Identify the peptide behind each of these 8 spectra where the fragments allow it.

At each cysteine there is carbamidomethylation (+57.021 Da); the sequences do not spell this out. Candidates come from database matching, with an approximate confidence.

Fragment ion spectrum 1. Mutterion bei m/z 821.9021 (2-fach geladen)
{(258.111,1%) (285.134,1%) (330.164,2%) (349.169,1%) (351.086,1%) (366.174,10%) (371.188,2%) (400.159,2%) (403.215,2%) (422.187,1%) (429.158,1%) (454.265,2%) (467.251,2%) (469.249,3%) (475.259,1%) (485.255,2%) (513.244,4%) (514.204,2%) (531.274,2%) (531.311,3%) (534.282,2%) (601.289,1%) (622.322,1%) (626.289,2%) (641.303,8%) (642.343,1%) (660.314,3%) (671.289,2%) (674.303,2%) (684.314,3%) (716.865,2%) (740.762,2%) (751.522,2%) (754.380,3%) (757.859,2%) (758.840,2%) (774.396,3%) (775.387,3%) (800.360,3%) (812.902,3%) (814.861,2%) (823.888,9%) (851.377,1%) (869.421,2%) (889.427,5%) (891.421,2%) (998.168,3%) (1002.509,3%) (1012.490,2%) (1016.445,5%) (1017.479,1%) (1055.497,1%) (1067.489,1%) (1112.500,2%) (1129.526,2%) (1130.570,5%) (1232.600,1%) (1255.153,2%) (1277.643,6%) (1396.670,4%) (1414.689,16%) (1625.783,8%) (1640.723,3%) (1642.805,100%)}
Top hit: IDHFQLDNEKPMR
Reliability: very strong, 99%
Alternative assignments: nothing close
PTMs: none; Monoisotopic mass: 1641.7933 Da; Matched intensity: 65%; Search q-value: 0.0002; Residues whose order the peaks leave open: I1-D2, N8-E9, P11-R13
Fragment matches:
{(258.111,1%)(n/a) (285.134,1%)(n/a) (330.164,2%)(n/a) (349.169,1%)(n/a) (351.086,1%)(n/a) (366.174,10%)(b3) (371.188,2%)(n/a) (400.159,2%)(n/a) (403.215,2%)(y3) (422.187,1%)(n/a) (429.158,1%)(n/a) (454.265,2%)(n/a) (467.251,2%)(n/a) (469.249,3%)(n/a) (475.259,1%)(n/a) (485.255,2%)(a4) (513.244,4%)(b4) (514.204,2%)(n/a) (531.274,2%)(n/a) (531.311,3%)(y4) (534.282,2%)(n/a) (601.289,1%)(n/a) (622.322,1%)(n/a) (626.289,2%)(n/a) (641.303,8%)(b5) (642.343,1%)(y5-H2O) (660.314,3%)(b11-H2O(2+)) (671.289,2%)(n/a) (674.303,2%)(n/a) (684.314,3%)(n/a) (716.865,2%)(n/a) (740.762,2%)(n/a) (751.522,2%)(n/a) (754.380,3%)(b6) (757.859,2%)(n/a) (758.840,2%)(n/a) (774.396,3%)(y6) (775.387,3%)(n/a) (800.360,3%)(n/a) (812.902,3%)(parent-H2O(2+)) (814.861,2%)(n/a) (823.888,9%)(n/a) (851.377,1%)(n/a) (869.421,2%)(b7) (889.427,5%)(y7) (891.421,2%)(n/a) (998.168,3%)(n/a) (1002.509,3%)(y8) (1012.490,2%)(n/a) (1016.445,5%)(n/a) (1017.479,1%)(n/a) (1055.497,1%)(n/a) (1067.489,1%)(n/a) (1112.500,2%)(b9) (1129.526,2%)(n/a) (1130.570,5%)(y9) (1232.600,1%)(n/a) (1255.153,2%)(n/a) (1277.643,6%)(y10) (1396.670,4%)(y11-H2O) (1414.689,16%)(y11) (1625.783,8%)(n/a) (1640.723,3%)(n/a) (1642.805,100%)(parent)}

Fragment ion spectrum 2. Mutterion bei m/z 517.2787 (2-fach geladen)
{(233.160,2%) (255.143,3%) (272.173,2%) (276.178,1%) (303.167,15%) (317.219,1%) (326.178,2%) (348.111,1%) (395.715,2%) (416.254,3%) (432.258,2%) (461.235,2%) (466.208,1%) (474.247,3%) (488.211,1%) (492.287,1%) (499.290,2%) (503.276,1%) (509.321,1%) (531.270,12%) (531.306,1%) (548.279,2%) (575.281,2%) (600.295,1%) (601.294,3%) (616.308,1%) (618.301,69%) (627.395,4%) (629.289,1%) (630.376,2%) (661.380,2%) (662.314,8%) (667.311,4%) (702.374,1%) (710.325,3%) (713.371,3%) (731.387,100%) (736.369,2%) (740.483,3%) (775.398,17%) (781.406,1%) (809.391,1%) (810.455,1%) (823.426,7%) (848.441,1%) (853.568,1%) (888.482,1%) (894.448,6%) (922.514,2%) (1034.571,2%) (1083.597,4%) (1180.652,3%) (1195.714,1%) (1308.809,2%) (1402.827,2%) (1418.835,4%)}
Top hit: SVRMGSIQR
Reliability: weak, 40%
Alternative assignments: nothing close
Fragment matches:
{(233.160,2%)(n/a) (255.143,3%)(n/a) (272.173,2%)(n/a) (276.178,1%)(n/a) (303.167,15%)(n/a) (317.219,1%)(n/a) (326.178,2%)(b3-NH3) (348.111,1%)(n/a) (395.715,2%)(n/a) (416.254,3%)(y3) (432.258,2%)(n/a) (461.235,2%)(n/a) (466.208,1%)(n/a) (474.247,3%)(b4) (488.211,1%)(n/a) (492.287,1%)(n/a) (499.290,2%)(n/a) (503.276,1%)(a5) (509.321,1%)(n/a) (531.270,12%)(b5) (531.306,1%)(n/a) (548.279,2%)(n/a) (575.281,2%)(n/a) (600.295,1%)(b6-H2O) (601.294,3%)(n/a) (616.308,1%)(n/a) (618.301,69%)(b6) (627.395,4%)(n/a) (629.289,1%)(n/a) (630.376,2%)(n/a) (661.380,2%)(n/a) (662.314,8%)(n/a) (667.311,4%)(n/a) (702.374,1%)(n/a) (710.325,3%)(n/a) (713.371,3%)(b7-H2O) (731.387,100%)(b7) (736.369,2%)(n/a) (740.483,3%)(n/a) (775.398,17%)(n/a) (781.406,1%)(n/a) (809.391,1%)(n/a) (810.455,1%)(n/a) (823.426,7%)(n/a) (848.441,1%)(n/a) (853.568,1%)(n/a) (888.482,1%)(n/a) (894.448,6%)(n/a) (922.514,2%)(n/a) (1034.571,2%)(n/a) (1083.597,4%)(n/a) (1180.652,3%)(n/a) (1195.714,1%)(n/a) (1308.809,2%)(n/a) (1402.827,2%)(n/a) (1418.835,4%)(n/a)}

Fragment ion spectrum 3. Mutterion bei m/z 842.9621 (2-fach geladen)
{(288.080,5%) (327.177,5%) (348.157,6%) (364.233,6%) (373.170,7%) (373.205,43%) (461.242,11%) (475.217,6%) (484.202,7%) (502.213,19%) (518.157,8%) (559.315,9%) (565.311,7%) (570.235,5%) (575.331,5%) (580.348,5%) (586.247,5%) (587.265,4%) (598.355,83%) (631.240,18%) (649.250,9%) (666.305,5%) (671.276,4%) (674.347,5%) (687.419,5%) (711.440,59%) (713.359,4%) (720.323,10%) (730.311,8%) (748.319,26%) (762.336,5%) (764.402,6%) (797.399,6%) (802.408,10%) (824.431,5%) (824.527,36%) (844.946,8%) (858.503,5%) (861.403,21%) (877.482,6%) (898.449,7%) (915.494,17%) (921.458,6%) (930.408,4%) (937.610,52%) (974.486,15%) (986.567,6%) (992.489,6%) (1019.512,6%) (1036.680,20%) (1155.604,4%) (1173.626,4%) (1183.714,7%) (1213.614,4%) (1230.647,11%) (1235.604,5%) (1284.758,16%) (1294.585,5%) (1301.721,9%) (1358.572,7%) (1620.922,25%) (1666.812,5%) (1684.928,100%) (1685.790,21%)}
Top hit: GDDITM(+15.99)VLILPKPEK
Reliability: very strong, 99%
Alternative assignments: nothing close
PTMs: oxidation on M6; Monoisotopic mass: 1683.9117 Da; Matched intensity: 67%; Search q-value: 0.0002; Residues whose order the peaks leave open: G1-D3, P11-K12, P13-K15
Fragment matches:
{(288.080,5%)(b3) (327.177,5%)(n/a) (348.157,6%)(int TM(+15.99)V) (364.233,6%)(n/a) (373.170,7%)(n/a) (373.205,43%)(y3) (461.242,11%)(int ITM(+15.99)V) (475.217,6%)(n/a) (484.202,7%)(b5-H2O) (502.213,19%)(b5) (518.157,8%)(n/a) (559.315,9%)(n/a) (565.311,7%)(n/a) (570.235,5%)(n/a) (575.331,5%)(n/a) (580.348,5%)(y5-H2O) (586.247,5%)(n/a) (587.265,4%)(n/a) (598.355,83%)(y5) (631.240,18%)(b6-H2O) (649.250,9%)(b6) (666.305,5%)(n/a) (671.276,4%)(n/a) (674.347,5%)(n/a) (687.419,5%)(n/a) (711.440,59%)(y6) (713.359,4%)(n/a) (720.323,10%)(a7) (730.311,8%)(b7-H2O) (748.319,26%)(b7) (762.336,5%)(n/a) (764.402,6%)(n/a) (797.399,6%)(b8-CH4SO) (802.408,10%)(n/a) (824.431,5%)(n/a) (824.527,36%)(y7) (844.946,8%)(n/a) (858.503,5%)(n/a) (861.403,21%)(b8) (877.482,6%)(n/a) (898.449,7%)(n/a) (915.494,17%)(n/a) (921.458,6%)(n/a) (930.408,4%)(n/a) (937.610,52%)(y8) (974.486,15%)(b9) (986.567,6%)(n/a) (992.489,6%)(n/a) (1019.512,6%)(n/a) (1036.680,20%)(y9) (1155.604,4%)(n/a) (1173.626,4%)(n/a) (1183.714,7%)(y10) (1213.614,4%)(n/a) (1230.647,11%)(n/a) (1235.604,5%)(n/a) (1284.758,16%)(y11) (1294.585,5%)(n/a) (1301.721,9%)(n/a) (1358.572,7%)(n/a) (1620.922,25%)(n/a) (1666.812,5%)(n/a) (1684.928,100%)(parent) (1685.790,21%)(n/a)}

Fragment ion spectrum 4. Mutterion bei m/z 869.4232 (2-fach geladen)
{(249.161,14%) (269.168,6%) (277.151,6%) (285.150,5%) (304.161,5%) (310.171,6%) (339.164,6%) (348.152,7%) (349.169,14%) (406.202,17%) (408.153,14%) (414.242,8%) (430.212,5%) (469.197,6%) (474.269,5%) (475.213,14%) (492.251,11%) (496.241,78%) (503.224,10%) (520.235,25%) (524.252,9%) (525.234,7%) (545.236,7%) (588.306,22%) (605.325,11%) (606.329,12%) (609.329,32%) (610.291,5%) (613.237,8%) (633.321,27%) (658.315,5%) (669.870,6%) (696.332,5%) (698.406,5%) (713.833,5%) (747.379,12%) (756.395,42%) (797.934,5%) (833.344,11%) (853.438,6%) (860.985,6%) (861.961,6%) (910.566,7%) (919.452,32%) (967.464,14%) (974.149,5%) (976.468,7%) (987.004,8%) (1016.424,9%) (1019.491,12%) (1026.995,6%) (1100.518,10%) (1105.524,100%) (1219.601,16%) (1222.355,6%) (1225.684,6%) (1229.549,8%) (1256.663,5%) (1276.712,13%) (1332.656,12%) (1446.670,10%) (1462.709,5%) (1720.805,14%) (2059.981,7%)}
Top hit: LYENLGEYFIFDSK
Reliability: very strong, 99%
Alternative assignments: nothing close
PTMs: none; Monoisotopic mass: 1736.8298 Da; Matched intensity: 49%; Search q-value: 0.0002; Residues whose order the peaks leave open: L1-Y2, G6-E7, D12-K14
Fragment matches:
{(249.161,14%)(a2) (269.168,6%)(n/a) (277.151,6%)(b2) (285.150,5%)(n/a) (304.161,5%)(n/a) (310.171,6%)(n/a) (339.164,6%)(n/a) (348.152,7%)(n/a) (349.169,14%)(y3) (406.202,17%)(b3) (408.153,14%)(n/a) (414.242,8%)(n/a) (430.212,5%)(n/a) (469.197,6%)(n/a) (474.269,5%)(n/a) (475.213,14%)(n/a) (492.251,11%)(n/a) (496.241,78%)(y4) (503.224,10%)(n/a) (520.235,25%)(b4) (524.252,9%)(n/a) (525.234,7%)(n/a) (545.236,7%)(n/a) (588.306,22%)(n/a) (605.325,11%)(n/a) (606.329,12%)(n/a) (609.329,32%)(y5) (610.291,5%)(n/a) (613.237,8%)(n/a) (633.321,27%)(b5) (658.315,5%)(y11-NH3(2+)) (669.870,6%)(n/a) (696.332,5%)(n/a) (698.406,5%)(n/a) (713.833,5%)(n/a) (747.379,12%)(n/a) (756.395,42%)(y6) (797.934,5%)(n/a) (833.344,11%)(n/a) (853.438,6%)(n/a) (860.985,6%)(n/a) (861.961,6%)(n/a) (910.566,7%)(n/a) (919.452,32%)(y7) (967.464,14%)(n/a) (974.149,5%)(n/a) (976.468,7%)(n/a) (987.004,8%)(n/a) (1016.424,9%)(n/a) (1019.491,12%)(n/a) (1026.995,6%)(n/a) (1100.518,10%)(n/a) (1105.524,100%)(y9) (1219.601,16%)(n/a) (1222.355,6%)(n/a) (1225.684,6%)(n/a) (1229.549,8%)(n/a) (1256.663,5%)(n/a) (1276.712,13%)(n/a) (1332.656,12%)(y11) (1446.670,10%)(n/a) (1462.709,5%)(n/a) (1720.805,14%)(n/a) (2059.981,7%)(n/a)}

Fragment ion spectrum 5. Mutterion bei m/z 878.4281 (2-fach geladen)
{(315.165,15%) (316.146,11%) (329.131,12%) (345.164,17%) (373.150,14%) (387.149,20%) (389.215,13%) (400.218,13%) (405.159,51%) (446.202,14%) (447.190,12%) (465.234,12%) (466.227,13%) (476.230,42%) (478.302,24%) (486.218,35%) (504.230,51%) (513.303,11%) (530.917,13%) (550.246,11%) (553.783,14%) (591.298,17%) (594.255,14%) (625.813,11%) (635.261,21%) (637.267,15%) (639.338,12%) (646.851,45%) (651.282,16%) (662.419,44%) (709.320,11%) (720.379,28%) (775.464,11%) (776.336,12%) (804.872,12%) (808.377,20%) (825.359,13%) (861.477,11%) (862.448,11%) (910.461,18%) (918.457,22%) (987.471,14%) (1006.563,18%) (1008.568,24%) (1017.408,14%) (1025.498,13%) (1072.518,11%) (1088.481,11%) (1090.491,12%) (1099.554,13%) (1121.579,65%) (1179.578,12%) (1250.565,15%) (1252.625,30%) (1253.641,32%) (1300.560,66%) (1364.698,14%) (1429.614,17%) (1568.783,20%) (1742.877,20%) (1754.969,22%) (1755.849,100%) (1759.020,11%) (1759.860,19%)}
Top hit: TSTDVMDSQEALAFLK
Reliability: strong, 90%
Alternative assignments: nothing close
PTMs: none; Monoisotopic mass: 1754.8397 Da; Matched intensity: 38%; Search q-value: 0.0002; Residues whose order the peaks leave open: T1-D4, S8-E10, A11-L12, A13-K16
Fragment matches:
{(315.165,15%)(n/a) (316.146,11%)(n/a) (329.131,12%)(n/a) (345.164,17%)(n/a) (373.150,14%)(n/a) (387.149,20%)(b4-H2O) (389.215,13%)(n/a) (400.218,13%)(n/a) (405.159,51%)(b4) (446.202,14%)(n/a) (447.190,12%)(int TDVM) (465.234,12%)(n/a) (466.227,13%)(n/a) (476.230,42%)(a5) (478.302,24%)(y4) (486.218,35%)(b5-H2O) (504.230,51%)(b5) (513.303,11%)(n/a) (530.917,13%)(n/a) (550.246,11%)(n/a) (553.783,14%)(n/a) (591.298,17%)(n/a) (594.255,14%)(n/a) (625.813,11%)(n/a) (635.261,21%)(b6) (637.267,15%)(n/a) (639.338,12%)(n/a) (646.851,45%)(n/a) (651.282,16%)(n/a) (662.419,44%)(y6) (709.320,11%)(n/a) (720.379,28%)(n/a) (775.464,11%)(n/a) (776.336,12%)(n/a) (804.872,12%)(n/a) (808.377,20%)(n/a) (825.359,13%)(n/a) (861.477,11%)(n/a) (862.448,11%)(n/a) (910.461,18%)(n/a) (918.457,22%)(n/a) (987.471,14%)(n/a) (1006.563,18%)(y9) (1008.568,24%)(n/a) (1017.408,14%)(n/a) (1025.498,13%)(n/a) (1072.518,11%)(n/a) (1088.481,11%)(n/a) (1090.491,12%)(n/a) (1099.554,13%)(n/a) (1121.579,65%)(y10) (1179.578,12%)(n/a) (1250.565,15%)(n/a) (1252.625,30%)(y11) (1253.641,32%)(n/a) (1300.560,66%)(n/a) (1364.698,14%)(n/a) (1429.614,17%)(n/a) (1568.783,20%)(n/a) (1742.877,20%)(n/a) (1754.969,22%)(n/a) (1755.849,100%)(parent) (1759.020,11%)(n/a) (1759.860,19%)(n/a)}

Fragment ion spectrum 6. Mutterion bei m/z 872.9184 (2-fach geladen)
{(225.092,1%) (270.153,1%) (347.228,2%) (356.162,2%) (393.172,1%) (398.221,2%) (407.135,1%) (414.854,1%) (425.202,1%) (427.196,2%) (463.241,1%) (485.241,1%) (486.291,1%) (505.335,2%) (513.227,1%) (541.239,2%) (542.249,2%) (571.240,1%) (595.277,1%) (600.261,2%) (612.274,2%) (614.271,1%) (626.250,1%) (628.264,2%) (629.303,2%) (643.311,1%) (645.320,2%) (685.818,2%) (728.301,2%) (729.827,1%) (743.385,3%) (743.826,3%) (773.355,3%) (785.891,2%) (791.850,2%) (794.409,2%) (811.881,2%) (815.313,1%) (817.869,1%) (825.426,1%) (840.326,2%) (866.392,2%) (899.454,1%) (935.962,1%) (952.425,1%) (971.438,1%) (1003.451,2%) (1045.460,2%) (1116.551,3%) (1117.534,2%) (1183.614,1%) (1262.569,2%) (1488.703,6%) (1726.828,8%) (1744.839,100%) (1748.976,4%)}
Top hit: KEWNALETECHSLK
Reliability: strong, 90%
Alternative assignments: nothing close
PTMs: only the fixed ones; Monoisotopic mass: 1743.8250 Da; Matched intensity: 55%; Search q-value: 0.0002; Residues whose order the peaks leave open: K1-A5, E7-T8, E9-H11, S12-K14
Fragment matches:
{(225.092,1%)(n/a) (270.153,1%)(n/a) (347.228,2%)(y3) (356.162,2%)(n/a) (393.172,1%)(n/a) (398.221,2%)(n/a) (407.135,1%)(n/a) (414.854,1%)(n/a) (425.202,1%)(n/a) (427.196,2%)(b3-NH3) (463.241,1%)(n/a) (485.241,1%)(n/a) (486.291,1%)(n/a) (505.335,2%)(n/a) (513.227,1%)(n/a) (541.239,2%)(b4-NH3) (542.249,2%)(n/a) (571.240,1%)(n/a) (595.277,1%)(n/a) (600.261,2%)(n/a) (612.274,2%)(b5-NH3) (614.271,1%)(n/a) (626.250,1%)(n/a) (628.264,2%)(n/a) (629.303,2%)(b5) (643.311,1%)(n/a) (645.320,2%)(n/a) (685.818,2%)(n/a) (728.301,2%)(n/a) (729.827,1%)(n/a) (743.385,3%)(n/a) (743.826,3%)(n/a) (773.355,3%)(y6) (785.891,2%)(n/a) (791.850,2%)(n/a) (794.409,2%)(n/a) (811.881,2%)(n/a) (815.313,1%)(n/a) (817.869,1%)(n/a) (825.426,1%)(n/a) (840.326,2%)(n/a) (866.392,2%)(n/a) (899.454,1%)(n/a) (935.962,1%)(n/a) (952.425,1%)(n/a) (971.438,1%)(n/a) (1003.451,2%)(y8) (1045.460,2%)(n/a) (1116.551,3%)(n/a) (1117.534,2%)(n/a) (1183.614,1%)(n/a) (1262.569,2%)(n/a) (1488.703,6%)(n/a) (1726.828,8%)(n/a) (1744.839,100%)(parent) (1748.976,4%)(n/a)}

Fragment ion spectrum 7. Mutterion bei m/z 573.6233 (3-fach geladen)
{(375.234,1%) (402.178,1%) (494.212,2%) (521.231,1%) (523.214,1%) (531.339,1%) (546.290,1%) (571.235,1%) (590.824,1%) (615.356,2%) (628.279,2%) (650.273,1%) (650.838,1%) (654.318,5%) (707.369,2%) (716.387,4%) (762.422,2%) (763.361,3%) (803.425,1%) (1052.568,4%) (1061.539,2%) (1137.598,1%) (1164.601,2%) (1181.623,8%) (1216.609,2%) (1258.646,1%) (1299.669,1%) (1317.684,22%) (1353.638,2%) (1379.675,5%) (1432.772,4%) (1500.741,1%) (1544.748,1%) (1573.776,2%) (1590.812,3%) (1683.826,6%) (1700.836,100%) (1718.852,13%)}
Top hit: QCIHQLCFTSLRR
Reliability: very strong, 99%
Alternative assignments: nothing close
PTMs: only the fixed ones; Monoisotopic mass: 1717.8505 Da; Matched intensity: 30%; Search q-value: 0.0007; Residues whose order the peaks leave open: C2-I3, L6-T9, S10-R12
Fragment matches:
{(375.234,1%)(n/a) (402.178,1%)(b3) (494.212,2%)(n/a) (521.231,1%)(b4-H2O) (523.214,1%)(n/a) (531.339,1%)(y4) (546.290,1%)(n/a) (571.235,1%)(n/a) (590.824,1%)(y9(2+)) (615.356,2%)(y5-NH3) (628.279,2%)(n/a) (650.273,1%)(b5-NH3) (650.838,1%)(y10-NH3(2+)) (654.318,5%)(n/a) (707.369,2%)(y11-NH3(2+)) (716.387,4%)(n/a) (762.422,2%)(y6-NH3) (763.361,3%)(b6-NH3) (803.425,1%)(n/a) (1052.568,4%)(y8) (1061.539,2%)(n/a) (1137.598,1%)(n/a) (1164.601,2%)(n/a) (1181.623,8%)(n/a) (1216.609,2%)(n/a) (1258.646,1%)(n/a) (1299.669,1%)(y10-H2O) (1317.684,22%)(y10) (1353.638,2%)(n/a) (1379.675,5%)(n/a) (1432.772,4%)(n/a) (1500.741,1%)(n/a) (1544.748,1%)(b12) (1573.776,2%)(y12-NH3) (1590.812,3%)(y12) (1683.826,6%)(n/a) (1700.836,100%)(n/a) (1718.852,13%)(parent)}

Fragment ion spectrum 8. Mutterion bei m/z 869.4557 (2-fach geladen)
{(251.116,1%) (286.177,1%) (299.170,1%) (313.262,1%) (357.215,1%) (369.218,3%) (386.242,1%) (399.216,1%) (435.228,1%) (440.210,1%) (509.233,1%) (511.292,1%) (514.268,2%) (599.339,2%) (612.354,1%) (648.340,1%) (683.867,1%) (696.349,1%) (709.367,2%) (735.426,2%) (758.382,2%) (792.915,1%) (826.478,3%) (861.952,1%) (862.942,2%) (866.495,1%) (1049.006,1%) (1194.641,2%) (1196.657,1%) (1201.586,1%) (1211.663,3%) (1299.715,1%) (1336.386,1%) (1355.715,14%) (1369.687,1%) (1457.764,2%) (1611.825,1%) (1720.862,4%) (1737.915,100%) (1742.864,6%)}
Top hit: GPLDGSPYAQVQRPPR
Reliability: strong, 90%
Alternative assignments: nothing close
PTMs: none; Monoisotopic mass: 1736.8958 Da; Matched intensity: 16%; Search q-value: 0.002; Residues whose order the peaks leave open: G1-D4, P7-R13, P14-R16
Fragment matches:
{(251.116,1%)(n/a) (286.177,1%)(n/a) (299.170,1%)(n/a) (313.262,1%)(n/a) (357.215,1%)(n/a) (369.218,3%)(y3) (386.242,1%)(n/a) (399.216,1%)(n/a) (435.228,1%)(n/a) (440.210,1%)(b5) (509.233,1%)(b6-H2O) (511.292,1%)(n/a) (514.268,2%)(n/a) (599.339,2%)(n/a) (612.354,1%)(n/a) (648.340,1%)(n/a) (683.867,1%)(n/a) (696.349,1%)(n/a) (709.367,2%)(n/a) (735.426,2%)(y6-NH3) (758.382,2%)(n/a) (792.915,1%)(n/a) (826.478,3%)(n/a) (861.952,1%)(n/a) (862.942,2%)(n/a) (866.495,1%)(n/a) (1049.006,1%)(n/a) (1194.641,2%)(y10-NH3) (1196.657,1%)(n/a) (1201.586,1%)(n/a) (1211.663,3%)(y10) (1299.715,1%)(n/a) (1336.386,1%)(n/a) (1355.715,14%)(y12) (1369.687,1%)(b13) (1457.764,2%)(n/a) (1611.825,1%)(n/a) (1720.862,4%)(n/a) (1737.915,100%)(n/a) (1742.864,6%)(n/a)}

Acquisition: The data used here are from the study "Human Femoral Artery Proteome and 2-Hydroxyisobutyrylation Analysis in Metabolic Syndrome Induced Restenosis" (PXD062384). The biological source of the sample is Homo sapiens. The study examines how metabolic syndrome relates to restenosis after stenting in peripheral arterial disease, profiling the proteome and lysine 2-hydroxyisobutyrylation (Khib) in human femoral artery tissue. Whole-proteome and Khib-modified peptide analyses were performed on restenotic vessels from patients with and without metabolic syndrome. Digested with trypsin. Acquisition instrument: timsTOF Pro. Charge deconvolution was applied to those fragments whose charge was readable.